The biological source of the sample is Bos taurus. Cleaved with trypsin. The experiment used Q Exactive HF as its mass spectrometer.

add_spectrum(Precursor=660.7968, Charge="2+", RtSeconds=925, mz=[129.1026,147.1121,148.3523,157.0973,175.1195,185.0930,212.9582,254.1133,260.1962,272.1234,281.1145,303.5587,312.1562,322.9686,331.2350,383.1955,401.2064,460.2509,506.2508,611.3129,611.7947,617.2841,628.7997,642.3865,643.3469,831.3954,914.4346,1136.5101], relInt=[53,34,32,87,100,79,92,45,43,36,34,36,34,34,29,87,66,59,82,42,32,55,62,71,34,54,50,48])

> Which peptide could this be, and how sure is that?
SPSAM[Oxidation]QQDGLDR
How sure: 99%
Competing matches: none close

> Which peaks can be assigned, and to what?
ion	m/z
a2	157.0973
y1	175.1195
b2	185.0930
b3-H2O	254.1133
b3	272.1234
y4	460.2509
y11++	617.2841
precursor-CH4SO++	628.7997
y7	831.3954
y8-CH4SO	914.4346
y10	1136.5101

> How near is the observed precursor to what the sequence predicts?
The calculated m/z equals 660.7961; accordingly, the error equals +1.1 ppm.

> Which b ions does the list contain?
b2 and b3.

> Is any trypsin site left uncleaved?
None.

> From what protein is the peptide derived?
TBC1 domain family member 4 (TBC1D4, E1BPA1), residues 789 to 800.